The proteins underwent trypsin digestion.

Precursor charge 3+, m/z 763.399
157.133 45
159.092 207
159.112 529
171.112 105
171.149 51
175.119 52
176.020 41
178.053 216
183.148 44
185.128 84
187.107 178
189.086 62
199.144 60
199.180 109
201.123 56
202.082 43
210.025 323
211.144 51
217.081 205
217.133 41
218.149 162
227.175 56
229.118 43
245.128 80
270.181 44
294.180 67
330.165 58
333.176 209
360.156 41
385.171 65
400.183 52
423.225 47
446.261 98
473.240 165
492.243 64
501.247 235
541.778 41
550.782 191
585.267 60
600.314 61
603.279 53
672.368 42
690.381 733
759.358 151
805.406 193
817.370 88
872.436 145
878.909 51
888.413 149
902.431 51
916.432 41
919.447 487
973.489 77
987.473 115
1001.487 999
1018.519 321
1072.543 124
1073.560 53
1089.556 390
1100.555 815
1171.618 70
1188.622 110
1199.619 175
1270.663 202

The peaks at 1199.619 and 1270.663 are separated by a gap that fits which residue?
The step is 71.044; alanine (A) has residue mass 71.037 and matches it.

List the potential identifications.
IATSRDDIEVVAVNDPFIDAK
Confidence in the match: 99%

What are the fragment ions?
b9 at 1001.487, b10 at 1100.555, y6 at 690.381, y8 at 919.447, y10 at 1089.556, y9 at 1018.519, b9^2+ at 501.247, y3 at 333.176, b12 at 1270.663, y7 at 805.406, b10^2+ at 550.782, b11 at 1199.619, int. DPFI at 473.240, y2 at 218.149, b7 at 759.358, b8 at 872.436, y11 at 1188.622, int. VA at 171.112, y4 at 446.261, b2 at 185.128, int. PF at 245.128, a9 at 973.489, b9-H2O^2+ at 492.243, int. TS at 189.086, b11^2+ at 600.314, int. VV at 199.144, y2-NH3 at 201.123, int. AVND at 400.183, y8-NH3 at 902.431, int. VV-CO at 171.149, a2 at 157.133, int. VVA at 270.181, int. DI at 229.118, y6-H2O at 672.368, int. PF-CO at 217.133, int. DPF at 360.156, b10-H2O^2+ at 541.778

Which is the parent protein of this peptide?
Glyceraldehyde-3-phosphate dehydrogenase GAPCP1, chloroplastic (GAPCP1, Q9SAJ6), residues 104 to 124 (shared; other genes: 2).